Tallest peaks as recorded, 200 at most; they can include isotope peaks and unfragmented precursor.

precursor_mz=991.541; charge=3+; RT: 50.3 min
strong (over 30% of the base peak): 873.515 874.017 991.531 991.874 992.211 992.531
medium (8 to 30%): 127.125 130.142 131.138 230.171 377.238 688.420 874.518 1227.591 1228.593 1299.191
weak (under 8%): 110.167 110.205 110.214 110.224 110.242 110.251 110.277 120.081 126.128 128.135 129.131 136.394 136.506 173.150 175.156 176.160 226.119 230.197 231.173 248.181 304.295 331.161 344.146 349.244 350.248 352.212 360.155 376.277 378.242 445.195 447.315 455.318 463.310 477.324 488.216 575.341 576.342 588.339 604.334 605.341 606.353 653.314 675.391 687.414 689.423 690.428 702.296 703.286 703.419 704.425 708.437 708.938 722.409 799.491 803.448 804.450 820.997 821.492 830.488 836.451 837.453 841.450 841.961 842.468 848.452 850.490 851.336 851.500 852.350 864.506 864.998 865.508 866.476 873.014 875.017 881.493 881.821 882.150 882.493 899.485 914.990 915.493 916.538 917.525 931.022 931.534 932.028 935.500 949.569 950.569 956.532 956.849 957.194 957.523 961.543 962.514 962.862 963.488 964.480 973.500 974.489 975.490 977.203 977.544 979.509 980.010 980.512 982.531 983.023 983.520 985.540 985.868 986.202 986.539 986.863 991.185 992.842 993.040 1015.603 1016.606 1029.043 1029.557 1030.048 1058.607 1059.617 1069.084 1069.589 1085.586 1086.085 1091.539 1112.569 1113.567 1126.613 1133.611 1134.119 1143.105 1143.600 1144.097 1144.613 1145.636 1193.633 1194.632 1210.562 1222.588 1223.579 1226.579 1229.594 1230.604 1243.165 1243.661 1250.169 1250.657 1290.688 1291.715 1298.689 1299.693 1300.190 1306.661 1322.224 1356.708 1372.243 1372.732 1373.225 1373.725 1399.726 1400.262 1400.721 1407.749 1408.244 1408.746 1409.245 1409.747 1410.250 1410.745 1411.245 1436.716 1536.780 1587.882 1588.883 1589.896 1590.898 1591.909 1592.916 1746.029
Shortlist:
1. [TMT6plex]-FPTFNFEDPK[TMT6plex]FEVLDK[TMT6plex]PQS | firm
Mods: a TMT 6/10/11-plex tag on the N-terminus, a TMT 6/10/11-plex tag on K10 and a TMT 6/10/11-plex tag on K16
Monoisotopic mass: 2971.5940 Da
Explained intensity: 43%
Protein match: ATP synthase peripheral stalk subunit F6, mitochondrial (Atp5pf, P21571)
Order taken from the database: P9-K10, P17-S19
Matched peaks: 873.515 y11(2+); 874.017 y11(2+) M+1; 1227.591 b8; 874.518 y11(2+) M+2; 377.238 b1; 1228.593 b8 M+1; 688.420 y4; 230.171 cleaved tag; 131.138 reporter; 1299.191 y18(2+) M+1; 130.142 reporter; 127.125 reporter; 128.135 reporter; 126.128 reporter; 1298.689 y18(2+); 129.131 reporter; 1143.600 b15(2+) M+1; 1299.693 y18(2+) M+2; 1143.105 b15(2+); 1229.594 b8 M+2; 349.244 a1; 875.017 y11(2+) M+3; 985.868 parent-NH3(3+); 1144.097 b15(2+) M+2; 689.423 y4 M+1; 986.202 parent-NH3(3+) M+1; 986.539 parent-NH3(3+) M+2; 378.242 b1 M+1; 331.161 y3; 916.538 y6; 803.448 y5; 985.540 parent-H2O(3+); 1300.190 y18(2+) M+3; 980.010 b12(2+) M+1; 1291.715 y9; 979.509 b12(2+); 1015.603 y7; 841.450 b10(2+); 1112.569 b7; 836.451 b5; 931.022 y12(2+); 864.506 y11-H2O(2+); 1016.606 y7 M+1; 983.520 b6; 575.341 b3; 722.409 b4; 915.493 b11(2+) M+1; 1746.029 y11; 980.512 b12(2+) M+2; 1230.604 b8 M+3; 120.081 F immonium; 231.173 cleaved tag M+1; 1029.043 b13(2+); 1085.586 b14(2+); 455.318 PK[TMT6plex] internal; 576.342 b3 M+1; 914.990 b11(2+); 804.450 y5 M+1; 1086.085 b14(2+) M+1; 690.428 y4 M+2; 837.453 b5 M+1; 350.248 a1 M+1; 1113.567 b7 M+1; 1210.562 b8-NH3; 226.119 PQ internal; 1069.084 y14(2+); 1069.589 y14(2+) M+1; 1250.169 y17(2+)

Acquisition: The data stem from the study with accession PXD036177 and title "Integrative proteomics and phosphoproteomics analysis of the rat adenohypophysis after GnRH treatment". Source species: Rattus norvegicus. Recorded for this sample: material: adenohypophysis; multiplexed conditions: negative control and GnRH (gonadorelin) treated. The sample was digested using trypsin. Fragment spectra were generated by HCD and measured on Q Exactive HF.